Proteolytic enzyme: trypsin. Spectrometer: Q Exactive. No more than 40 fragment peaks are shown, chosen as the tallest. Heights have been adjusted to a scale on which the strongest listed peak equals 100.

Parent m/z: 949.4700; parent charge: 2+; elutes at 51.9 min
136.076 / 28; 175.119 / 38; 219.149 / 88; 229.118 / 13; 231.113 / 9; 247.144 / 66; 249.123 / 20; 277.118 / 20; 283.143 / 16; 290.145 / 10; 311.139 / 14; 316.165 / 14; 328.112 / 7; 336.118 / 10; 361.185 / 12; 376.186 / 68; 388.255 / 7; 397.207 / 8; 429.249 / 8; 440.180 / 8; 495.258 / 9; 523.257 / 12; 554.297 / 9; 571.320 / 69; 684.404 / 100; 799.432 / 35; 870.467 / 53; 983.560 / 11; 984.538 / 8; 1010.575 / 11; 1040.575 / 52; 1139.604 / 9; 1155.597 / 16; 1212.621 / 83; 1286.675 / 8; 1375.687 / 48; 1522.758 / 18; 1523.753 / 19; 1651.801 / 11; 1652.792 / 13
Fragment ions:
136.076	imm. Y
175.119	y1
219.149	a2
229.118	internal VE
247.144	b2
249.123	internal EF-CO
277.118	internal EF
283.143	internal FY-CO
290.145	y2
311.139	internal FY
336.118	internal YGD
361.185	y3
376.186	b3
397.207	internal ADLP
440.180	internal EFY
495.258	a4
523.257	b4
554.297	y5-NH3
571.320	y5
684.404	y6
799.432	y7
870.467	y8
983.560	y9
1040.575	y10
1155.597	y11
1212.621	y12
1375.687	y13
1522.758	y14
1523.753	y14 13C
1651.801	y15
1652.792	y15 13C
Candidates:
#1 FVEFYGDGLADLPLADR (99%)
Chemical formula: C88H128N20O27 | Error: -0.2 ppm | Explained intensity: 92% | Bonds covered: 14 of 16 | Order taken from the database: F1-V2, P13-L14